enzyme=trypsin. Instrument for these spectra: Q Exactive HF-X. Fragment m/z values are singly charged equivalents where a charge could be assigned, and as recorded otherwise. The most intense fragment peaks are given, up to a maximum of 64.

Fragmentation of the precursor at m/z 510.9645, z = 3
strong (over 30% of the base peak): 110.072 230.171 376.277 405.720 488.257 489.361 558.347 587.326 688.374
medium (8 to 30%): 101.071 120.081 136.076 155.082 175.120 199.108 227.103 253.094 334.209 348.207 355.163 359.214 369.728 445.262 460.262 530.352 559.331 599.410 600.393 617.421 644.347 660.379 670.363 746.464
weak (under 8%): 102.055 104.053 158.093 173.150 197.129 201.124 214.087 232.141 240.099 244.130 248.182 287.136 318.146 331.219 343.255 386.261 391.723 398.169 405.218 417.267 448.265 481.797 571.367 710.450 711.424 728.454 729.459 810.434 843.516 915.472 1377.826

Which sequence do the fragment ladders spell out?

The precursor at m/z 510.9645 with charge 3+ has a neutral mass of 1529.872 Da.

Take water plus a proton (19.018) as the start and read the y series from the C-terminus:
y1 376.277: +357.259 = K(+229.16)
y2 489.361: +113.084 = L/I
y3 617.421: +128.060 = Q
y4 746.464: +129.043 = E
y5 843.516: +97.052 = P
Spacing between the final y ion and MH+: 687.36 = a gap, left open

Reading the b ions from the N-terminus, with a proton (1.007) as the start:
b1 359.214: +358.207 = E with the terminal +229.16
b2 488.257: +129.043 = E
b3 587.326: +99.069 = V
b4 688.374: +101.048 = T

So the match is [TMT6plex]-EEVTPEQLK[TMT6plex], and its mass works out to 1529.871 Da. These steps cannot tell L from I.

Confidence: secure
Fragment annotation: 376.277 [y1+] | 489.361 [y2+] | 617.421 [y3+] | 746.464 [y4+] | 843.516 [y5+] | 359.214 [b1+] | 488.257 [b2+] | 587.326 [b3+] | 688.374 [b4+] | 599.410 [y3-H2O+] | 600.393 [y3-NH3+] | 728.454 [y4-H2O+] | 670.363 [b4-H2O+] | 331.219 [a1+] | 460.262 [a2+] | 559.331 [a3+] | 660.379 [a4+] | 199.108 [int TP] | 201.124 [int VT] | 227.103 [int PE] | 355.163 [int PEQ] | 101.071 [immonium Q] | 102.055 [immonium E] | 230.171 [whole tag]